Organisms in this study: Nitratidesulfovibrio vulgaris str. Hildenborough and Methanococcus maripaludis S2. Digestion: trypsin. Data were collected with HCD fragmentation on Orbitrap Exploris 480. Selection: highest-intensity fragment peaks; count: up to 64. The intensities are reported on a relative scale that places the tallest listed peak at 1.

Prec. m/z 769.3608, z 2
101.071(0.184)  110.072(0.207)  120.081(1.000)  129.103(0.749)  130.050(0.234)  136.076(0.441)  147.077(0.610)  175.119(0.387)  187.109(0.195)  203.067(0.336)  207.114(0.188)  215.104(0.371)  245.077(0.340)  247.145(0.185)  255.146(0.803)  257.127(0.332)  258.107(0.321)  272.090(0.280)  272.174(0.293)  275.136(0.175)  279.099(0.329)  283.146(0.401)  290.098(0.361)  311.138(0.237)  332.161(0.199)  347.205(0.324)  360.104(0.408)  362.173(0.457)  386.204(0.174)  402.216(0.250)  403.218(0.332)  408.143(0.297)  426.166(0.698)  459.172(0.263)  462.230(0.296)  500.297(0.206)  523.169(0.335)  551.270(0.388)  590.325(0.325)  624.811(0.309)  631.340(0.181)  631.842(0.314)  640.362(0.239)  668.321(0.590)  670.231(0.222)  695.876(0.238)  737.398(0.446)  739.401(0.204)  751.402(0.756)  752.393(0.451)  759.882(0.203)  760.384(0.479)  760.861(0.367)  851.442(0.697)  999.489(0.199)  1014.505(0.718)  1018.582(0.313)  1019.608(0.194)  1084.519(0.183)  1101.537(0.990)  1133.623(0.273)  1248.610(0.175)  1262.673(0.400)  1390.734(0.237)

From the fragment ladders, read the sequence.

The precursor m/z of 769.3608 at charge 2+ translates to a neutral mass of 1536.707 Da.

y series from the C-terminal end, starting value H2O + H+ (19.018):
y1 175.119: +156.101 = R
y3 347.205: +172.086 = a gap consistent with A + T
y4 462.230: +115.025 = D
y5 590.325: +128.095 = K
y6 737.398: +147.073 = F
y7 851.442: +114.044 = N
y8 1014.505: +163.063 = Y
y9 1101.537: +87.032 = S
y10 1248.610: +147.073 = F
Gap from the last y ion to MH+: 289.10 = a gap consistent with C + W

b series read N-terminus first; origin at a proton (1.007):
b2 203.067: +202.060 = a gap consistent with A + M, or C + V, or D + S
b3 290.098: +87.031 = S

What the steps support is <202.060>SFSYNFKD<172.086>R; they leave the rest open.

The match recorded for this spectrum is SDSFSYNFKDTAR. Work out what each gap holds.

The gap of 202.060 is SD, calculated 202.059.
The gap of 172.086 is TA, calculated 172.085.
Whole peptide: calculated 1536.684 Da, measured 1536.707.

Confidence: 90%
What each peak is:
120.08	immonium F
136.08	immonium Y
175.12	y1
203.07	b2
272.09	b3-H2O
290.10	b3
347.21	y3
462.23	y4
551.27	y9++
590.33	y5
624.81	y10++
668.32	y11++
737.40	y6
851.44	y7
1014.51	y8
1084.52	y9-NH3
1101.54	y9
1248.61	y10